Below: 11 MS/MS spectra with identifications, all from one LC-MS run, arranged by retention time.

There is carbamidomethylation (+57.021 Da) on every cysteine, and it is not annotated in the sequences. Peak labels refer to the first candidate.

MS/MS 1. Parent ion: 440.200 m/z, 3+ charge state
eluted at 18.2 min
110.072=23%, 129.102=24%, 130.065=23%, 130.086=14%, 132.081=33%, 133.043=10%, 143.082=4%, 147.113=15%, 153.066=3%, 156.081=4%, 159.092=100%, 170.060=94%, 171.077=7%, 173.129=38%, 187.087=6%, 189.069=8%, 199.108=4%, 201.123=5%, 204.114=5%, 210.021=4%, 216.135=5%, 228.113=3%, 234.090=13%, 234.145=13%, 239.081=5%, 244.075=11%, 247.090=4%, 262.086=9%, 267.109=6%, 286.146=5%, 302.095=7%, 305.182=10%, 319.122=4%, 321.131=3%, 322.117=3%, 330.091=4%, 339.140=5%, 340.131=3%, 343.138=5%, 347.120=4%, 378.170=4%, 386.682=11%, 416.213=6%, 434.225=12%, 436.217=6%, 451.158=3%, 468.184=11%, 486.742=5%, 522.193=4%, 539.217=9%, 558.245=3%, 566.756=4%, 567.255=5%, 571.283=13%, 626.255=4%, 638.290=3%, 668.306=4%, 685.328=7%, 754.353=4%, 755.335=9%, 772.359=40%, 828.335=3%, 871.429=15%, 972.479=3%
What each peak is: y1 +K (147.113) | y2 +S (234.145) | y3 +A (305.182) | y4 +E (434.225) | y5 +H (571.283) | y5^2 (286.146) | y6 +N (685.328) | y7 +S (772.359) | y7^2 (386.682) | y8 +V (871.429) | y8^2 (436.217) | y9 +T (972.479) | y9^2 (486.742) | y10^2 +C (566.756) | b2 +WC (347.120) | y1-H2O (129.102) | y1-NH3 (130.086) | y2-H2O (216.135) | y4-H2O (416.213) | y6-NH3 (668.306) | y7-H2O (754.353) | y7-NH3 (755.335) | y7-NH3^2 (378.170) | y10-NH3^2 (558.245) | a2 (319.122) | TV-CO internal (173.129) | TV internal (201.123) | CT-CO internal (234.090) | CT-H2O internal (244.075) | CT internal (262.086) | HE internal (267.109) | SNH-H2O internal (321.131) | SNH internal (339.140) | SNHE internal (468.184) | imm. H (110.072) | imm. C(cam) (133.043) | imm. W (159.092) | y10^2 13C (567.255)
Match: WCTVSNHEASK
Match confidence: almost certain, 99%
Mods: only the fixed ones | Precursor neutral mass: 1317.578 Da

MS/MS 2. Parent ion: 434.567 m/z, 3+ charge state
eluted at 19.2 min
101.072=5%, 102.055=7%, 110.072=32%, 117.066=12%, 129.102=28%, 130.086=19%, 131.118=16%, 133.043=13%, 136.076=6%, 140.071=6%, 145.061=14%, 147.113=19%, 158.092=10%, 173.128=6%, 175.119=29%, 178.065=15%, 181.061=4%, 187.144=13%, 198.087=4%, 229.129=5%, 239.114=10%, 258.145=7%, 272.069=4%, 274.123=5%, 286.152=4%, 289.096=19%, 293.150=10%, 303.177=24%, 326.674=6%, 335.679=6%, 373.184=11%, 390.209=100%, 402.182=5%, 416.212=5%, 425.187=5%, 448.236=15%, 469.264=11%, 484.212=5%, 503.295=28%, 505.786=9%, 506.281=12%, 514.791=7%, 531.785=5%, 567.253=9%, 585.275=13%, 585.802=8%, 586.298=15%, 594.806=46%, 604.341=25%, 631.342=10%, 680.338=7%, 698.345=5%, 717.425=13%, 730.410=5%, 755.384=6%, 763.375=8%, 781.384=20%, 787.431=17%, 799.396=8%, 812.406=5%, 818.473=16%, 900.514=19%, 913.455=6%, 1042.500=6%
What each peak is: y1 +R (175.119) | y3 +GA (303.177) | y4 +S (390.209) | y5 +I (503.295) | y6 +T (604.341) | y7 +L (717.425) | y8 +T (818.473) | b2 +SG (145.061) | b5 +TTH (484.212) | b7 +TL (698.345) | b8 +T (799.396) | y1-NH3 (158.092) | y2-NH3 (229.129) | y3-NH3 (286.152) | y4-NH3 (373.184) | y9-H2O^2 (469.264) | b6-H2O (567.253) | b7-H2O (680.338) | b8-H2O (781.384) | a2 (117.066) | TH internal (239.114) | ISG internal (258.145) | imm. H (110.072)
Match: SGTTHTLTISGAR
Match confidence: almost certain, 99%
Mods: none | Precursor neutral mass: 1300.679 Da

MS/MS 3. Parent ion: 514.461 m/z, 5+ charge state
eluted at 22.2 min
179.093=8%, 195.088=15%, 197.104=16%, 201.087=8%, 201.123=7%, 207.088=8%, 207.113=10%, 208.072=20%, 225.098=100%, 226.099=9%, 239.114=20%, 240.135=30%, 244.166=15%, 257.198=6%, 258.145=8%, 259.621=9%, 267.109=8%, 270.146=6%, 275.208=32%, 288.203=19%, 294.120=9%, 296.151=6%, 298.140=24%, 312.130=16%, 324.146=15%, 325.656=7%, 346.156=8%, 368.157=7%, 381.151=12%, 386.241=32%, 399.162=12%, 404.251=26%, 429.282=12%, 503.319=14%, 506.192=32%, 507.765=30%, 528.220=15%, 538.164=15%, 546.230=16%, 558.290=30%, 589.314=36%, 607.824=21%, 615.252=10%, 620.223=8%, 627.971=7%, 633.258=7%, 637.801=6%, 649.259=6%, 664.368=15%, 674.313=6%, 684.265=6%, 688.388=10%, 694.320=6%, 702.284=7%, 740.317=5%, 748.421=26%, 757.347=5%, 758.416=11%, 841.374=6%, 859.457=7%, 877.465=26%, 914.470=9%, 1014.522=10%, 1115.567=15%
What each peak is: y2 +PK (244.166) | y4 +GK (429.282) | y5 +C (589.314) | y6 +V (688.388) | y11^2 (637.801) | b2 +HW (324.146) | b5-NH3^2 (325.656) | a2 (296.151)
Match: HWTNKVTGEKLPECEAVCGKPK
Match confidence: highly likely, 90%
Mods: only the fixed ones | Precursor neutral mass: 2567.269 Da

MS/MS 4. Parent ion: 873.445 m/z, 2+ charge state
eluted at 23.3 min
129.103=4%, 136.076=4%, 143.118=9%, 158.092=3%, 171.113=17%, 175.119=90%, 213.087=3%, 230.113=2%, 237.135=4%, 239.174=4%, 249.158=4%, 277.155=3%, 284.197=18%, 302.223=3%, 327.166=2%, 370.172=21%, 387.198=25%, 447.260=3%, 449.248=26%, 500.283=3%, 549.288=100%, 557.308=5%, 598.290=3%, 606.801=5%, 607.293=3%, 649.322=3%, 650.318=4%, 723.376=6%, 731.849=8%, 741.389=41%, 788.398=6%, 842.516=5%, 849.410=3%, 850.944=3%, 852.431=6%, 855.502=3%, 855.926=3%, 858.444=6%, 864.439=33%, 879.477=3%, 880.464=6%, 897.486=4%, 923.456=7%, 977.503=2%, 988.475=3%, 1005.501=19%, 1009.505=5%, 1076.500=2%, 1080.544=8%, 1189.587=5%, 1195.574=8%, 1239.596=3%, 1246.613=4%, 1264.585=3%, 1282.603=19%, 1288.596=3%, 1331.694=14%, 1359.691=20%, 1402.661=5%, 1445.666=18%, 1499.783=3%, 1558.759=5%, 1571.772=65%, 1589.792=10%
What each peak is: y1 +R (175.119) | y3 +PD (387.198) | y4 +I (500.283) | y5 +G (557.308) | y7 +PS (741.389) | y8 +R (897.486) | y8^2 (449.248) | y11^2 +NSN (606.801) | b8 (849.410) | b9 +R (1005.501) | b11 +PS (1189.587) | b12 +G (1246.613) | b13 +I (1359.691) | b15 +PD (1571.772) | y1-NH3 (158.092) | y3-NH3 (370.172) | y7-H2O (723.376) | y8-H2O (879.477) | y8-NH3 (880.464) | y10-H2O (1080.544) | y11-NH3 (1195.574) | y11-NH3^2 (598.290) | b9-NH3 (988.475) | a13 (1331.694) | parent-H2O^2 (864.439) | GI-CO internal (143.118) | GI internal (171.113) | PD internal (213.087) | IY-CO internal (249.158) | IY internal (277.155) | imm. Y (136.076)
Match: TVIYGNSNRPSGIPDR
Match confidence: highly likely, 90%
Mods: none | Precursor neutral mass: 1744.875 Da

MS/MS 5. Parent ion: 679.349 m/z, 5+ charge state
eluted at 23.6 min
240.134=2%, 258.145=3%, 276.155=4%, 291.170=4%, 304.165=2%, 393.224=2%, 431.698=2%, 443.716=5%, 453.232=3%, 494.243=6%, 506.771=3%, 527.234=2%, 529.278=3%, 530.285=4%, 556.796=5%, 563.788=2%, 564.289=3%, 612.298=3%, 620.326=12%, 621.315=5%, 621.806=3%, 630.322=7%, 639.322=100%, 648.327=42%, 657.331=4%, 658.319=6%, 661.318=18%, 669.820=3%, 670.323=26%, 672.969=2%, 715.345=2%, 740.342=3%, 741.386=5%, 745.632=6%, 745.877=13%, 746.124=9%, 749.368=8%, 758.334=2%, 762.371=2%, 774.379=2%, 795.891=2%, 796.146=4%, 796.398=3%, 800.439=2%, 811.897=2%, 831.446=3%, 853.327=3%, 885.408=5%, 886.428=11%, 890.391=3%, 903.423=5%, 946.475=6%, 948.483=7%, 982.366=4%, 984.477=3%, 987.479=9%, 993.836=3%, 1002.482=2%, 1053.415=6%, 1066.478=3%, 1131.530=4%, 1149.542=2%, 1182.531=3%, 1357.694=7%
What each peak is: y3 +AFR (393.224) | y4 +H (530.285) | y7 +TSL (831.446) | y8 +D (946.475) | y12 (1357.694) | y12^3 (453.232) | y17^2 (948.483) | y20^3 +PTK (741.386) | y27^3 (993.836) | b14^2 (749.368) | y9-NH3^2 (529.278) | y11-H2O^2 (621.806)
Match: LVSNPSSDNKEPTKPDLNVPADKDTSLHAFR
Match confidence: highly likely, 90%
Mods: none | Precursor neutral mass: 3391.709 Da

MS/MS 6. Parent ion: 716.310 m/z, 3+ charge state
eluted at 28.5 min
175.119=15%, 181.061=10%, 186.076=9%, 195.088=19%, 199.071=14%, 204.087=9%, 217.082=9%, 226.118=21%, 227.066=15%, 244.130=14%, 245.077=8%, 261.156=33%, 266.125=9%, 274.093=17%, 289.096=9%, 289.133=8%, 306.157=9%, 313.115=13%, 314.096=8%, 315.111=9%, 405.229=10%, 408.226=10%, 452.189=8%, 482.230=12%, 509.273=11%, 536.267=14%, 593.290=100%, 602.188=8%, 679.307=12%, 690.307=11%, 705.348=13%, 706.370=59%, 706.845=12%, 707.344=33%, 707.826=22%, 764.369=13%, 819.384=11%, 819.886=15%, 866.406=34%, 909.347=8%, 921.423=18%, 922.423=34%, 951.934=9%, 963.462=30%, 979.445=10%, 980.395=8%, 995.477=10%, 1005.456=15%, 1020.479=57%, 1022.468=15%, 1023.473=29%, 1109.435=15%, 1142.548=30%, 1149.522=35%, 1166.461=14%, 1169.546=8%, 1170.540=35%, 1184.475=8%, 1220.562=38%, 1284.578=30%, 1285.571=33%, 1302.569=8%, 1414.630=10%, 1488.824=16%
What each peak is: y1 +R (175.119) | y2 +M (306.157) | y3 +V (405.229) | y4 +M (536.267) | y5 +G (593.290) | y6 +L (706.370) | y7 +C (866.406) | y8 +P (963.462) | y8^2 (482.230) | y9 +G (1020.479) | y10 +E (1149.522) | y11 +A (1220.562) | y12^2 +H (679.307) | y13 +G (1414.630) | y13^2 (707.826) | y14^2 +L (764.369) | y17^2 +SCQ (951.934) | b2 +ED (245.077) | b11 (1184.475) | y2-NH3 (289.133) | y15-H2O^2 (819.384) | y15-NH3^2 (819.886) | b2-H2O (227.066) | b3-H2O (314.096) | b5-H2O (602.188) | b8-H2O (909.347) | b9-H2O (980.395) | b10-H2O (1109.435) | b11-H2O (1166.461) | a2 (217.082) | GH internal (195.088) | GHA internal (266.125) | CQ internal (289.096) | GPC internal (315.111)
Match: EDSCQLGHAEGPCLGMVMR
Match confidence: almost certain, 99%
Mods: only the fixed ones | Precursor neutral mass: 2145.908 Da

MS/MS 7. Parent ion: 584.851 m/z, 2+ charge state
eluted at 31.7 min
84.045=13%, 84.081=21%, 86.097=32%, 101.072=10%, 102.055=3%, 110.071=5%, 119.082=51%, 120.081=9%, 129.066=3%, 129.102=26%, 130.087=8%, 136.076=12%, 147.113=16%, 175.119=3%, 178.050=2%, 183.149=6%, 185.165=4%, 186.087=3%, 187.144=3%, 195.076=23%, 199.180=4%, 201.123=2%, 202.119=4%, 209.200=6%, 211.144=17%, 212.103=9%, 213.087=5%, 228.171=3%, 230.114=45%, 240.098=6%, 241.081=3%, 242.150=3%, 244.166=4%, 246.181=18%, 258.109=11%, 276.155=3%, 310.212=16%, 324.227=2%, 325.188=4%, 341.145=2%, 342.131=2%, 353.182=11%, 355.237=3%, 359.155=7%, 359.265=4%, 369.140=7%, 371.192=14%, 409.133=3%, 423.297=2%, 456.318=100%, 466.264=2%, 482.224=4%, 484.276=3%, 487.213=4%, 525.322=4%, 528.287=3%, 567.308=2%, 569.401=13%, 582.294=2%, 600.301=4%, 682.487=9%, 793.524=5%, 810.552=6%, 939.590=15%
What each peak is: y1 +K (147.113) | y2 +V (246.181) | y3 +L (359.265) | y4 +P (456.318) | y5 +I (569.401) | y6 +L (682.487) | y7 +Q (810.552) | y8 +E (939.590) | b2 +TQ (230.114) | b3 +E (359.155) | b4 +Q (487.213) | b5 +L (600.301) | y1-H2O (129.102) | y1-NH3 (130.087) | y2-H2O (228.171) | y7-NH3 (793.524) | y9-H2O^2 (525.322) | b2-H2O (212.103) | b2-NH3 (213.087) | b3-H2O (341.145) | b3-NH3 (342.131) | b5-H2O (582.294) | a2 (202.119) | IP-CO internal (183.149) | IP internal (211.144) | QE-H2O internal (240.098) | QL internal (242.150) | QE internal (258.109) | PLV internal (310.212) | LIP internal (324.227) | EQL-H2O internal (353.182) | QLI internal (355.237) | EQL internal (371.192) | IPLV internal (423.297) | EQLI internal (484.276) | imm. E-H2O (84.045) | imm. K-NH3 (84.081) | imm. L/I (86.097) | imm. Q (101.072) | imm. E (102.055)
Match: TQEQLIPLVK
Match confidence: almost certain, 99%
Mods: none | Precursor neutral mass: 1167.687 Da

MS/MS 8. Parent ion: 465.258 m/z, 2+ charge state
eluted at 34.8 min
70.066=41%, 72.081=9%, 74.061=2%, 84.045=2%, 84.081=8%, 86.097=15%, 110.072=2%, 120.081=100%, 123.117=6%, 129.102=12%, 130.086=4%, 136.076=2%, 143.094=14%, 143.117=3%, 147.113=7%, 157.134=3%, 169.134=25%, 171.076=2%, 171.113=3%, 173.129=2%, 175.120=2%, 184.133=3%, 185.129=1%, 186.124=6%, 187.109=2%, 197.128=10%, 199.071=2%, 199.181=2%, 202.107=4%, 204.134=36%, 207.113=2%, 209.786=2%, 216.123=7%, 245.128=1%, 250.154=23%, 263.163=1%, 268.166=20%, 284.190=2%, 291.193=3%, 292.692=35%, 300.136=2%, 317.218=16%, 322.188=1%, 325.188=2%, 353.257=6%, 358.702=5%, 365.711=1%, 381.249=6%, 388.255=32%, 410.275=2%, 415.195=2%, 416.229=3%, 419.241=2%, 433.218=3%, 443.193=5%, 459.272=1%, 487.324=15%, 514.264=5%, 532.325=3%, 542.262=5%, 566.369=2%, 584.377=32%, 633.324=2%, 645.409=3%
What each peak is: y1 +K (147.113) | y2 +G (204.134) | y3 +I (317.218) | y4 +A (388.255) | y5 +V (487.324) | y6 +P (584.377) | y6^2 (292.692) | b2 +[-17.0265]-QS (199.071) | b4 +FP (443.193) | b5 +V (542.262) | y1-H2O (129.102) | y1-NH3 (130.086) | y2-H2O (186.124) | y2-NH3 (187.109) | a1 (84.045) | a2 (171.076) | a4 (415.195) | a5 (514.264) | VA-CO internal (143.117) | AI-CO internal (157.134) | PV-CO internal (169.134) | VA internal (171.113) | AI internal (185.129) | PV internal (197.128) | FP internal (245.128) | PVA internal (268.166) | PVAI internal (381.249) | imm. P (70.066) | imm. V (72.081) | imm. K-NH3 (84.081) | imm. L/I (86.097) | imm. F (120.081)
Match: [-17.0265]-QSFPVAIGK
Match confidence: almost certain, 99%
Mods: cyclisation to pyroglutamate on the N-terminus | Precursor neutral mass: 928.501 Da

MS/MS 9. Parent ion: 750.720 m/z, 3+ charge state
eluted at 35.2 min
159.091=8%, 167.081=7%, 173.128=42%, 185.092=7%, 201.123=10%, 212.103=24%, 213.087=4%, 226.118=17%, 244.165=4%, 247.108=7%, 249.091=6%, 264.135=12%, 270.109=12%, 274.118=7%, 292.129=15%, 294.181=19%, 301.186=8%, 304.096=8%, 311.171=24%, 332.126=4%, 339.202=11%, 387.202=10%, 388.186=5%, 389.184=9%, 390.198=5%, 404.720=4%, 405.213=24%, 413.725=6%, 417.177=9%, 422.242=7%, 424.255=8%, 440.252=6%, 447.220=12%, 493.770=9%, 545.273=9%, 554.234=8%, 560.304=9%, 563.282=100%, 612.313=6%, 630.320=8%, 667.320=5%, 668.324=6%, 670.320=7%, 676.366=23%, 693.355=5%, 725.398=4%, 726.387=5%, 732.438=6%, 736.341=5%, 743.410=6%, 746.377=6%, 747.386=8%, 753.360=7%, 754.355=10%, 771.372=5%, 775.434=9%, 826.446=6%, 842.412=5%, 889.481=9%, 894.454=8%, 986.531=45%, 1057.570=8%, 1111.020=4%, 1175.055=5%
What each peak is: y2 +FK (294.181) | y5 +PGD (563.282) | y6 +L (676.366) | y7 +V (775.434) | y8 +N (889.481) | y9 +P (986.531) | y9^2 (493.770) | y10 +A (1057.570) | b2 +QY (292.129) | b3 +L (405.213) | b5 +PQ (630.320) | b6 +L (743.410) | y5-H2O (545.273) | b2-H2O (274.118) | b3-H2O (387.202) | b3-NH3 (388.186) | b5-H2O (612.313) | b6-H2O (725.398) | b6-NH3 (726.387) | b7-H2O (826.446) | a2 (264.135) | PN internal (212.103) | PQ internal (226.118) | TM[+15.9949] internal (249.091) | PGD internal (270.109) | PNV internal (311.171) | LPQ internal (339.202) | PGDF internal (417.177) | PNVL internal (424.255) | PQLT internal (440.252)
Match: QYLPQLTM[+15.9949]TTAPNVLPGDFK
Match confidence: almost certain, 99%
Mods: oxidation on M8 | Precursor neutral mass: 2249.138 Da

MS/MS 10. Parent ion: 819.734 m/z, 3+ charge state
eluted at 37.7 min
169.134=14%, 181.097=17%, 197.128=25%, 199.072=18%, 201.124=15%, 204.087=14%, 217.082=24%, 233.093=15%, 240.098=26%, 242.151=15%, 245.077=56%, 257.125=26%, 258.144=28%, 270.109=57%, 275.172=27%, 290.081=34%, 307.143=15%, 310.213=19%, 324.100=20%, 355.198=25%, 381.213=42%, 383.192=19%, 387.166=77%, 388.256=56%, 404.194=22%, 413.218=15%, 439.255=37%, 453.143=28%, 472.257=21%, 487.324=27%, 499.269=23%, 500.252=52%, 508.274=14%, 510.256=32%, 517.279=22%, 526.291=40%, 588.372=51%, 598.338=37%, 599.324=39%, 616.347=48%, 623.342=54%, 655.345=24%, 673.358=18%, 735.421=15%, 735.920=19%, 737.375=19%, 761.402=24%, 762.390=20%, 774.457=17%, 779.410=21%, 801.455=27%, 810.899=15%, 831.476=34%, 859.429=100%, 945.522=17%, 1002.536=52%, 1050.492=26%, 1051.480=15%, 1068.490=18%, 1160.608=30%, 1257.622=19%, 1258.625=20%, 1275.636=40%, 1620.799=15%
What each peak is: y2 +QK (275.172) | y3 +L (388.256) | y4 +V (487.324) | y5 +T (588.372) | y6 +W (774.457) | y7 +G (831.476) | y8 +N (945.522) | y9 +G (1002.536) | y11 +GT (1160.608) | y12 +D (1275.636) | b2 +QQ (257.125) | b3 +F (404.194) | b4 +L (517.279) | b5 +V (616.347) | b6 +Y (779.410) | b8 +CE (1068.490) | y2-NH3 (258.144) | y12-H2O (1257.622) | b2-NH3 (240.098) | b3-NH3 (387.166) | b4-H2O (499.269) | b4-NH3 (500.252) | b5-H2O (598.338) | b5-NH3 (599.324) | b6-H2O (761.402) | b6-NH3 (762.390) | TV internal (201.124) | LQ internal (242.151) | CE internal (290.081) | YC internal (324.100) | YCE internal (453.143) | y12-H2O 13C (1258.625)
Match: QQFLVYCEIDGTGNGWTVLQK via the M+1 peak
Match confidence: highly likely, 90%
Mods: only the fixed ones | Precursor neutral mass: 2456.180 Da (M+1 peak)

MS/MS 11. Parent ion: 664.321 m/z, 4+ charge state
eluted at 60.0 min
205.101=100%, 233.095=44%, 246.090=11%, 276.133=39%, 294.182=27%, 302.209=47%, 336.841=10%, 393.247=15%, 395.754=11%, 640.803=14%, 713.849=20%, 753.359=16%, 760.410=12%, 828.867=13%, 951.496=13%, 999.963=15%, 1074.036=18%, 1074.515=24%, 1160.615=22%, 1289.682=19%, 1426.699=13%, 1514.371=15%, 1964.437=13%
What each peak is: y2 +FK (294.182) | y3 +V (393.247) | y6 +MHV (760.410) | y10 (1160.615) | y11 +E (1289.682) | y12 +H (1426.699) | y12^2 (713.849) | y16^2 (951.496) | y18^2 +MN (1074.036) | b2 +TM (233.095) | a2 (205.101) | MN internal (246.090) | FQ internal (276.133)
Match: TMFQMNTNLFHETGLEMHVVFK
Match confidence: highly likely, 90%
Mods: none | Precursor neutral mass: 2653.255 Da

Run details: Species sampled: Ursus arctos arctos. Plasma proteomics of wild subadult Scandinavian brown bears sampled during hibernation (winter) and in the active state (summer). Paired winter and summer samples from the same bears allow identification of proteins linked to hibernation physiology. EDTA plasma denatured with deoxycholate, reduced, alkylated, 50K MWCO filtration, permeate trypsin digested, StageTip desalted; nanoLC (C18, 60 min gradient) Q Exactive HF, data-dependent top-20 HCD, positive mode. The sample: material: blood plasma (EDTA); extract: 50K MWCO filter permeate. Enzymatic digestion was performed using trypsin. Setup: Q Exactive HF, HCD.